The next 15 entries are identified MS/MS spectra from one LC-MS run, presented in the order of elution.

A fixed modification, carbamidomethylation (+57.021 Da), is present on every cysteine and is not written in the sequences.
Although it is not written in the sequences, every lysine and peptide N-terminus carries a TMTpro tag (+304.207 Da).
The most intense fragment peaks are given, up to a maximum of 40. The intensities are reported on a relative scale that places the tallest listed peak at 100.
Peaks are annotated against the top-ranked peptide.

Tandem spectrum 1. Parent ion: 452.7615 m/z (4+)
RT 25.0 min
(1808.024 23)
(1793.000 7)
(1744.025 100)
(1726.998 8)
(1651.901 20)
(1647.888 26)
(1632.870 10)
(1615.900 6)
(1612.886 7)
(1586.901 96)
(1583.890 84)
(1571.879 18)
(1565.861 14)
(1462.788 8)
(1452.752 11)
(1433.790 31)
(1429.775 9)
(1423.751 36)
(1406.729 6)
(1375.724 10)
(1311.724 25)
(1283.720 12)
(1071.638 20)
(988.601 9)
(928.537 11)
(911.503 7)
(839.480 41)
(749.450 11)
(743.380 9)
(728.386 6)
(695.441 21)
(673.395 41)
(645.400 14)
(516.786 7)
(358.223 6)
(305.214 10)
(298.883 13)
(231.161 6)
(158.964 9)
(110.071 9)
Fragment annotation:
695.441 y(3)
988.601 y(5)
231.161 b(1)²⁺
673.395 b(3)
1071.638 y(6)-CH4SO
1283.720 y(8)-CH4SO
645.400 a(3)
1808.024 precursor
110.071 imm. H
305.214 intact tag
Interpretation: RPDM[Oxidation]HRPFK (90%)
Modifications: oxidation on M4
Organism: Rattus norvegicus

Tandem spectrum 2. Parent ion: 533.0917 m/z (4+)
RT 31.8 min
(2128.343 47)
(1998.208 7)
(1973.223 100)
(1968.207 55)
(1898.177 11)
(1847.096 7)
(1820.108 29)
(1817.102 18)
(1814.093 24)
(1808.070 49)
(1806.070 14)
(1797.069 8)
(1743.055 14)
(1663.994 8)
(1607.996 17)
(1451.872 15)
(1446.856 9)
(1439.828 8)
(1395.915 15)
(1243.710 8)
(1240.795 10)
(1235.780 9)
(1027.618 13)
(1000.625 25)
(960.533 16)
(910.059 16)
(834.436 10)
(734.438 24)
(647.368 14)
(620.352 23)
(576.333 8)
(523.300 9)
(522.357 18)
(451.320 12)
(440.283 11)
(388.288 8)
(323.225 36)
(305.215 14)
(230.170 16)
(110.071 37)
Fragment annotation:
451.320 y(1)
522.357 y(2)
734.438 y(4)
960.533 y(6)
1395.915 b(4)
1607.996 b(6)
620.352 y(3)-NH3
305.215 intact tag
Interpretation: KKPEPDAK (99%)
Modifications: only the fixed ones
Organism: Rattus norvegicus

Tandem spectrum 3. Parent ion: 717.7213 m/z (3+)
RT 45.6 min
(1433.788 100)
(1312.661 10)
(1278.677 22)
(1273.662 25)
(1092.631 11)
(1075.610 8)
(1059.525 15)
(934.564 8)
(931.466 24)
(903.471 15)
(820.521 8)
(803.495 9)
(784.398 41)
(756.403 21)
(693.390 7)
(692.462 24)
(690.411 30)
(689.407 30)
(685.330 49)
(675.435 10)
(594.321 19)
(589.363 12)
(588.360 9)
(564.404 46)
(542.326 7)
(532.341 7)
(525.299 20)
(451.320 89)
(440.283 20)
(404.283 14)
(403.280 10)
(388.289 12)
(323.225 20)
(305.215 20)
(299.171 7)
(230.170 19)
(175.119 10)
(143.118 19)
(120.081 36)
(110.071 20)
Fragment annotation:
451.320 y(1)
564.404 y(2)
692.462 y(3)
820.521 y(4)
934.564 y(5)
1092.631 y(7)
525.299 b(2)
685.330 b(3)
784.398 b(4)
931.466 b(5)
1059.525 b(6)
675.435 y(3)-NH3
803.495 y(4)-NH3
1075.610 y(7)-NH3
440.283 a(1)
756.403 a(4)
903.471 a(5)
120.081 imm. F
305.215 intact tag
Interpretation: YGCVFQGTNQQIK (99%)
Modifications: only the fixed ones
Organism: Rattus norvegicus

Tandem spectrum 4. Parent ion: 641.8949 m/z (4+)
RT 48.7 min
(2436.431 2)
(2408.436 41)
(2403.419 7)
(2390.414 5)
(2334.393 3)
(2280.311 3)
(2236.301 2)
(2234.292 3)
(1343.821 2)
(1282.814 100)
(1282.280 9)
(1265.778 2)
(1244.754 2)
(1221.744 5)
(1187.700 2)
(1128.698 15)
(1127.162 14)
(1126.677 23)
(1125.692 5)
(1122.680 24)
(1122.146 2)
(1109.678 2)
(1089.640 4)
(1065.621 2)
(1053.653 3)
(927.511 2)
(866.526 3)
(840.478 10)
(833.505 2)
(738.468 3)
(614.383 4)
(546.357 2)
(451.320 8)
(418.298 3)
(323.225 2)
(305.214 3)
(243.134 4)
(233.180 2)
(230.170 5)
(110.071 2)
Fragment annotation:
451.320 y(1)
1244.754 y(5)
1343.821 y(6)
1221.744 b(5)
1125.692 y(4)-H2O
1126.677 y(4)-NH3
305.214 intact tag
Interpretation: KLQQDVTEMKK (90%)
Modifications: only the fixed ones

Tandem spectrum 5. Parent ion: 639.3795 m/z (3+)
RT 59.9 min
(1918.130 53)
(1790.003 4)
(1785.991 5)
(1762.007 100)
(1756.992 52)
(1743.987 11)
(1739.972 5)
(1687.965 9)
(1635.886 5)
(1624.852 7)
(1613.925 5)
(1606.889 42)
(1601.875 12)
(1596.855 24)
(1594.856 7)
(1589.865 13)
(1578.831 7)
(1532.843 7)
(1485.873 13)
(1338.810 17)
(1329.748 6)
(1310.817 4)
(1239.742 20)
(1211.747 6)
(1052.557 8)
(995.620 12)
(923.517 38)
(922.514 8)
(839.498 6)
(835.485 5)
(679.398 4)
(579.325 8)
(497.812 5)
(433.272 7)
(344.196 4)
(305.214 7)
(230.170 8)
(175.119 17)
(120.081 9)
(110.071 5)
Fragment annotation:
175.119 y(1)
579.325 y(5)
922.514 y(8)
433.272 b(1)
497.812 b(3)²⁺
344.196 y(3)-NH3
120.081 imm. F
305.214 intact tag
Interpretation: QKEPFVFASVR (90%)
Modifications: only the fixed ones
Organism: Rattus norvegicus

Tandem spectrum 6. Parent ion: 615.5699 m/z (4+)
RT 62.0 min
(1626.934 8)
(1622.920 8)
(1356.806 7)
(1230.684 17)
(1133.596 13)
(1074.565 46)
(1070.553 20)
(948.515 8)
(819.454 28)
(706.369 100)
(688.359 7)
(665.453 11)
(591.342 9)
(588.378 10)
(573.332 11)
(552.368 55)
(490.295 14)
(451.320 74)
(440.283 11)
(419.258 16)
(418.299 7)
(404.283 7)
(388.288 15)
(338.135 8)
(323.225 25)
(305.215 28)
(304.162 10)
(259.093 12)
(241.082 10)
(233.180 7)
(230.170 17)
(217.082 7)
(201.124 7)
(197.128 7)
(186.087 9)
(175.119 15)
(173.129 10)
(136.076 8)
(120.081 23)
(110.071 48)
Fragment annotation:
451.320 y(1)
552.368 y(2)
665.453 y(3)
419.258 b(1)
490.295 b(2)
591.342 b(3)
706.369 b(4)
819.454 b(5)
573.332 b(3)-H2O
688.359 b(4)-H2O
186.087 internal-NA
217.082 internal-TD
241.082 internal-EE-H2O
259.093 internal-EE
305.215 intact tag
Interpretation: NATDLQNAGMSEEELTK (99%)
Modifications: only the fixed ones

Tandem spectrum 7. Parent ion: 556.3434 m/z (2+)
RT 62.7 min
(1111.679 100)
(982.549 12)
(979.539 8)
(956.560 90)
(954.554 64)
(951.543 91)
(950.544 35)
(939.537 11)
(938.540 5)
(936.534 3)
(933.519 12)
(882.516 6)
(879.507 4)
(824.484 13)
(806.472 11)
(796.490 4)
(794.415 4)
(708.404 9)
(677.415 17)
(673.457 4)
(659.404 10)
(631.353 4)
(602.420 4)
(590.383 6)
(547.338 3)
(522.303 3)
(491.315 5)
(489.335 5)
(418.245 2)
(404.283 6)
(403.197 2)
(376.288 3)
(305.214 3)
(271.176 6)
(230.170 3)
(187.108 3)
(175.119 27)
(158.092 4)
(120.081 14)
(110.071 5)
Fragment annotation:
175.119 y(1)
522.303 y(4)
708.404 y(6)
404.283 b(1)
491.315 b(2)
590.383 b(3)
677.415 b(4)
824.484 b(5)
158.092 y(1)-NH3
271.176 y(2)-NH3
418.245 y(3)-NH3
659.404 b(4)-H2O
806.472 b(5)-H2O
376.288 a(1)
796.490 a(5)
547.338 precursor-H2O²⁺
1111.679 precursor
120.081 imm. F
305.214 intact tag
Interpretation: VSVSFIR (99%)
Modifications: only the fixed ones
Organism: Rattus norvegicus

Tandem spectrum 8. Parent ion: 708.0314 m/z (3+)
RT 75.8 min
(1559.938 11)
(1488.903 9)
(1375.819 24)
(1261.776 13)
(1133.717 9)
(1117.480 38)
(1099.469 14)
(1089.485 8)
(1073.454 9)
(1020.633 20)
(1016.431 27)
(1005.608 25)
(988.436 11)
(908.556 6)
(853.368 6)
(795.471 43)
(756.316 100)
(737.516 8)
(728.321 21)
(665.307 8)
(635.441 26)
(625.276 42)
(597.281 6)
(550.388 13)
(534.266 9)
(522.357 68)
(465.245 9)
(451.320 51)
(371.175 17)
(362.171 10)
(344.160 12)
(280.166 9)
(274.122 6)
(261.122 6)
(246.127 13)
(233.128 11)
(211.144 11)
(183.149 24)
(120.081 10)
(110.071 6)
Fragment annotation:
451.320 y(1)
522.357 y(2)
635.441 y(3)
795.471 y(4)
908.556 y(5)
1005.608 y(6)
465.245 b(1)
625.276 b(2)
756.316 b(3)
853.368 b(4)
1016.431 b(5)
1117.480 b(6)
1099.469 b(6)-H2O
597.281 a(2)
728.321 a(3)
988.436 a(5)
1089.485 a(6)
183.149 internal-PI-CO
211.144 internal-PI
233.128 internal-PY-CO
246.127 internal-IC-CO
261.122 internal-PY
274.122 internal-IC
344.160 internal-PYT-H2O
362.171 internal-PYT
371.175 internal-PIC
Interpretation: CCMPYTPICIAK (99%)
Modifications: only the fixed ones
Organism: Rattus norvegicus

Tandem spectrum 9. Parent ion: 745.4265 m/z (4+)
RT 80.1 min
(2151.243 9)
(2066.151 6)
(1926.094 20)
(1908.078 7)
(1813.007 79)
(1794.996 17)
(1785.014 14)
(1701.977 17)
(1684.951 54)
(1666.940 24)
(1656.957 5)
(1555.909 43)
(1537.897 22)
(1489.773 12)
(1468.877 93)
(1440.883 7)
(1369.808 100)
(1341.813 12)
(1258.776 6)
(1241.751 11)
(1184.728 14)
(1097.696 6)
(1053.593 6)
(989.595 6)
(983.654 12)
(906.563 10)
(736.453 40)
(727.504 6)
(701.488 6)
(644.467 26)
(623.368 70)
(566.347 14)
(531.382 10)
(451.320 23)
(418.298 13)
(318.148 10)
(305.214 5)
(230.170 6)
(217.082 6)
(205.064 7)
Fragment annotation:
451.320 y(1)
566.347 y(2)
623.368 y(3)
736.453 y(4)
906.563 y(6)
1053.593 y(7)
983.654 b(3)
1097.696 b(5)
1184.728 b(6)
1241.751 b(7)
1369.808 b(8)
1468.877 b(9)
1555.909 b(10)
1684.951 b(11)
1813.007 b(12)
1926.094 b(13)
989.595 y(7)-CH4SO
1537.897 b(10)-H2O
1666.940 b(11)-H2O
1794.996 b(12)-H2O
1908.078 b(13)-H2O
2066.151 b(15)-CH4SO
1341.813 a(8)
1440.883 a(9)
1656.957 a(11)
1785.014 a(12)
205.064 internal-M[Oxidation]G
217.082 internal-SE
318.148 internal-IM[Oxidation]G
305.214 intact tag
Interpretation: KFVGGSGQVSEQIM[Oxidation]GLLGDK (99%)
Modifications: oxidation on M14
Organism: Rattus norvegicus

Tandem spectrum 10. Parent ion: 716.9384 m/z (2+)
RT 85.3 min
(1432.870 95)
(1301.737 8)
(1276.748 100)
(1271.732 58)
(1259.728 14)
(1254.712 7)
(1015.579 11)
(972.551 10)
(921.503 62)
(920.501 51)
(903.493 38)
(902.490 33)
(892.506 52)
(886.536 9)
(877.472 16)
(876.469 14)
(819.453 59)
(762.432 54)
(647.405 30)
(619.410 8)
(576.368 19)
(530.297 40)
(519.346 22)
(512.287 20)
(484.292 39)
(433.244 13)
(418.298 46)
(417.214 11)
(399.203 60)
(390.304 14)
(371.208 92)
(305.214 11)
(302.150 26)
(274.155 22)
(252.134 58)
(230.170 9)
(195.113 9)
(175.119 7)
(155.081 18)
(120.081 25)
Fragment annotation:
175.119 y(1)
886.536 y(8)
1015.579 y(9)
418.298 b(1)
390.304 a(1)
519.346 a(2)
1432.870 precursor
305.214 intact tag
Interpretation: IEITSLLPSR (90%)
Modifications: only the fixed ones
Organism: Rattus norvegicus

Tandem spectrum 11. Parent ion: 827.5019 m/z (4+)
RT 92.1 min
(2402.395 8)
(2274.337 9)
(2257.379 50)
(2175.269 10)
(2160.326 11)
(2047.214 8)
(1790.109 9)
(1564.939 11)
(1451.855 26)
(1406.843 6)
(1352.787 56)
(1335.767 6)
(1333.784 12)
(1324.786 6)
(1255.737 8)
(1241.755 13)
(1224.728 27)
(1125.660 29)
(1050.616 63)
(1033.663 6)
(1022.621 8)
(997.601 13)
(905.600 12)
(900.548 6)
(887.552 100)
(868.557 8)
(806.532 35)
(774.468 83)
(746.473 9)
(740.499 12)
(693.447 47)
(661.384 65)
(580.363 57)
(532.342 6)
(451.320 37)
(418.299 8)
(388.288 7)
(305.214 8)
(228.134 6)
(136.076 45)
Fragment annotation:
451.320 y(1)
580.363 y(2)
693.447 y(3)
806.532 y(4)
905.600 y(5)
1033.663 y(6)
2160.326 y(13)
2257.379 y(14)
418.299 b(1)
532.342 b(2)
661.384 b(3)
774.468 b(4)
887.552 b(5)
1050.616 b(6)
1790.109 b(10)
2047.214 b(12)
2175.269 b(13)
2274.337 b(14)
2402.395 b(15)
746.473 a(4)
1022.621 a(6)
228.134 internal-QV
740.499 internal-PPLK
868.557 internal-PPLKQ
900.548 internal-PLKQE
997.601 internal-PPLKQE
136.076 imm. Y
305.214 intact tag
Interpretation: LNEILYPPLKQEQVQVLIEK (99%)
Modifications: only the fixed ones
Organism: Rattus norvegicus

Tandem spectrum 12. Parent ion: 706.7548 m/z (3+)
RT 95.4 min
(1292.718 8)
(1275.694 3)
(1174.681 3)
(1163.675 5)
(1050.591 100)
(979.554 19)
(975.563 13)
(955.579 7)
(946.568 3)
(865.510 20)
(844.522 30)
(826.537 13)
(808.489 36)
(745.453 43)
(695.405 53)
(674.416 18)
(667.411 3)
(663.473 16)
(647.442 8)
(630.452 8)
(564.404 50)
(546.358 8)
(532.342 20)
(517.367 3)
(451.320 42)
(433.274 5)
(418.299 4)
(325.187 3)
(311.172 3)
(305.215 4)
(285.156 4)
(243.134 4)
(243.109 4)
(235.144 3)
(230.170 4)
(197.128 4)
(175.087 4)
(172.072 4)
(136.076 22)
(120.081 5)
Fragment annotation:
451.320 y(1)
564.404 y(2)
663.473 y(3)
826.537 y(4)
955.579 y(5)
433.274 b(1)
532.342 b(2)
695.405 b(3)
808.489 b(4)
865.510 b(5)
979.554 b(6)
1050.591 b(7)
1163.675 b(8)
1292.718 b(9)
1275.694 b(9)-NH3
667.411 a(3)
172.072 internal-GN
243.109 internal-GNA
243.134 internal-LE
285.156 internal-IGN
136.076 imm. Y
305.215 intact tag
Interpretation: QVYIGNALEYVLK (99%)
Modifications: only the fixed ones

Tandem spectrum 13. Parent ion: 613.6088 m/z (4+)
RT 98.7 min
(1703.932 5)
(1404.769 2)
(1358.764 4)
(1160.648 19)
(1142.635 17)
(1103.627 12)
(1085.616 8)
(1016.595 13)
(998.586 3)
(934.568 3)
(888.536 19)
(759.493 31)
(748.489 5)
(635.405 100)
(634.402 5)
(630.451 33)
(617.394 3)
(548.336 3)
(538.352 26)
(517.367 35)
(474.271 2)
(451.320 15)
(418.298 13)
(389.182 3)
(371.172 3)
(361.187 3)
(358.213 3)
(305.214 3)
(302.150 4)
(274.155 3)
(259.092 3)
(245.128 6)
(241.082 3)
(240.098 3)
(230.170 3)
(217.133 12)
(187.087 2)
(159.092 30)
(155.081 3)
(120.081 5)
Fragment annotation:
451.320 y(1)
538.352 y(2)
635.405 y(3)
748.489 y(4)
934.568 y(5)
418.298 b(1)
517.367 b(2)
630.451 b(3)
759.493 b(4)
888.536 b(5)
1016.595 b(6)
1103.627 b(7)
1160.648 b(8)
1404.769 b(10)
1703.932 b(12)
617.394 y(3)-H2O
998.586 b(6)-H2O
1085.616 b(7)-H2O
1142.635 b(8)-H2O
155.081 internal-GP
217.133 internal-PF-CO
241.082 internal-EE-H2O
245.128 internal-PF
259.092 internal-EE
302.150 internal-GPF
358.213 internal-PFI
389.182 internal-SGPF
120.081 imm. F
159.092 imm. W
305.214 intact tag
Interpretation: LVIEEQSGPFIWIPSK (99%)
Modifications: only the fixed ones
Organism: Rattus norvegicus

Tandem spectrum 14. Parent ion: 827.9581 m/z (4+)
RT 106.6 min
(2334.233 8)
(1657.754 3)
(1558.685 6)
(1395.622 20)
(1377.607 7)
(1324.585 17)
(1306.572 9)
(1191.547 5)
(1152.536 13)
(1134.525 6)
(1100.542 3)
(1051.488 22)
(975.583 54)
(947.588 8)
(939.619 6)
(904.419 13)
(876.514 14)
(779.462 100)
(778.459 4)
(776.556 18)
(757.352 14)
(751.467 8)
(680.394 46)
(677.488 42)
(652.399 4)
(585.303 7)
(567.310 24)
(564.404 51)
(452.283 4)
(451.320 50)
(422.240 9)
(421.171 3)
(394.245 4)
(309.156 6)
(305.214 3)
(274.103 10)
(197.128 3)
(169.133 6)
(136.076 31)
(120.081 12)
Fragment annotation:
451.320 y(1)
564.404 y(2)
677.488 y(3)
776.556 y(4)
939.619 y(5)
2334.233 y(18)
452.283 b(1)
567.310 b(2)
680.394 b(3)
779.462 b(4)
876.514 b(5)
975.583 b(6)
652.399 a(3)
751.467 a(4)
947.588 a(6)
169.133 internal-VP-CO
197.128 internal-VP
274.103 internal-TGD
309.156 internal-PPN
421.171 internal-FTGD
422.240 internal-PPNL
585.303 internal-PPNLY
120.081 imm. F
136.076 imm. Y
305.214 intact tag
Interpretation: FDLVPVPPNLYGDFFTGDAYVILK (90%)
Modifications: only the fixed ones

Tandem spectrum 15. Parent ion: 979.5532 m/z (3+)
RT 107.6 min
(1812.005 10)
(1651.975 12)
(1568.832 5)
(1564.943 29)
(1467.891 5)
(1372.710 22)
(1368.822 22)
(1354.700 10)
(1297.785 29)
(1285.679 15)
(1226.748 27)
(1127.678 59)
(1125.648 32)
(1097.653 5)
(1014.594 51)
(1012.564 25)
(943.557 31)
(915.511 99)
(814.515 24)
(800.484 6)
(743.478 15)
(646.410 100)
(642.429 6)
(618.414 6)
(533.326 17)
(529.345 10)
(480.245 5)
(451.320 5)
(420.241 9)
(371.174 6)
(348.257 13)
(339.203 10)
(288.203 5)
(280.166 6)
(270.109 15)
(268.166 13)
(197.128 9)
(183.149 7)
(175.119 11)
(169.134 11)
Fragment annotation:
175.119 y(1)
288.203 y(2)
529.345 y(4)
642.429 y(5)
743.478 y(6)
814.515 y(7)
943.557 y(8)
1014.594 y(9)
1127.678 y(10)
1226.748 y(11)
1297.785 y(12)
1368.822 y(13)
1467.891 y(14)
1564.943 y(15)
1651.975 y(16)
1812.005 y(17)
420.241 b(1)
533.326 b(2)
646.410 b(3)
800.484 b(5)
915.511 b(6)
1012.564 b(7)
1125.648 b(8)
1285.679 b(9)
1372.710 b(10)
1568.832 b(12)
1354.700 b(10)-H2O
618.414 a(3)
1097.653 a(8)
169.134 internal-PV-CO
197.128 internal-PV
268.166 internal-LPG
270.109 internal-PGD
339.203 internal-PVAA
371.174 internal-PIC
480.245 internal-PGDPI
Interpretation: DLLPGDPICSPVAAVLAEATIQLIR (99%)
Modifications: only the fixed ones
Organism: Rattus norvegicus

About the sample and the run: Organism(s): Rattus norvegicus. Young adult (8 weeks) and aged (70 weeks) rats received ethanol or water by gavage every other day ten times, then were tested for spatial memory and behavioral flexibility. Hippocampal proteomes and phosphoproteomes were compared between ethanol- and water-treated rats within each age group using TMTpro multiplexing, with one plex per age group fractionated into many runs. Recorded for this sample: material: hippocampus; time: young adult (8 weeks old at start); tmt mix: ethanol gavage and water gavage rats; fraction: 14. The digest was prepared with trypsin. The instrument in this experiment was Q Exactive HF.